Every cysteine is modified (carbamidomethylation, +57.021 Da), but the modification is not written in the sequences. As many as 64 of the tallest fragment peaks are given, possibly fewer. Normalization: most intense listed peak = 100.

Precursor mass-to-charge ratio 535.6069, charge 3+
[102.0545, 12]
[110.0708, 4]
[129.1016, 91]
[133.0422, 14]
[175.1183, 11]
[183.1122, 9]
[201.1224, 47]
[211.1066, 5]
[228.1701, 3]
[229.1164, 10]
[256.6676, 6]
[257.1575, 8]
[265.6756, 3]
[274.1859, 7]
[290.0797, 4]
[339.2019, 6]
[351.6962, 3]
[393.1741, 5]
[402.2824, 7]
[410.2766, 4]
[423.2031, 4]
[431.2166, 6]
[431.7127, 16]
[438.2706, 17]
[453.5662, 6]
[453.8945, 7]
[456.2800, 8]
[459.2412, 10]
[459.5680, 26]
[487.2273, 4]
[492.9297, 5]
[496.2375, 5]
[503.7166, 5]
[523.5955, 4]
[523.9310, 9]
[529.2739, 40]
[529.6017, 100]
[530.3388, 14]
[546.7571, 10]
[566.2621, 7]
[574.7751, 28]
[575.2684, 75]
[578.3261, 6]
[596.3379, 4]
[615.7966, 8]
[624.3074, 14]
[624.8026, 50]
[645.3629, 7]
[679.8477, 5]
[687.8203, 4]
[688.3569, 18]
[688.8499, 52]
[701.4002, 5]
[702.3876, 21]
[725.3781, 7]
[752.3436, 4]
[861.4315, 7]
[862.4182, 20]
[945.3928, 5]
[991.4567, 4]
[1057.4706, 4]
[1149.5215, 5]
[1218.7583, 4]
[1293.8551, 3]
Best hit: EVKVGTECGN[Deamidated]QKVR, probability 99%
Chemical formula: C65H113N21O24S
Monoisotopic mass: 1603.7988 Da
Precursor mass error: +0.0 ppm
Cleavages seen: 12 of 13
Species: Homo sapiens
Order not fixed by the main ion series: E1-V2
Assignments: [(102.0545, "a1"), (133.0422, "immonium C(cam)"), (175.1183, "y1"), (201.1224, "a2"), (211.1066, "b2-18"), (228.1701, "internal VK"), (229.1164, "b2"), (257.1575, "b5^2+"), (265.6756, "y4^2+"), (274.1859, "y2"), (290.0797, "internal EC"), (339.2019, "b3-18"), (351.6962, "y6^2+"), (402.2824, "y3"), (423.2031, "y7-17^2+"), (431.7127, "y7^2+"), (438.2706, "b4-18"), (456.2800, "b4"), (459.5680, "y12^3+"), (487.2273, "y8-18^2+"), (496.2375, "y8^2+"), (529.6017, "prec-18^3+"), (530.3388, "y4"), (546.7571, "y9^2+"), (566.2621, "y10-18^2+"), (575.2684, "y10^2+"), (596.3379, "b6-18"), (615.7966, "y11-18^2+"), (624.8026, "y11^2+"), (645.3629, "y5"), (679.8477, "y12-18^2+"), (688.8499, "y12^2+"), (702.3876, "y6"), (725.3781, "b7-18"), (862.4182, "y7"), (991.4567, "y8"), (1057.4706, "b10-18"), (1149.5215, "y10")]

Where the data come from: The sample was sourced from Homo sapiens. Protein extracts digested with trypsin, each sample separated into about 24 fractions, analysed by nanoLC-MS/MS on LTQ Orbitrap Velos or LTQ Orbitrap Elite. The method of fragmentation was HCD.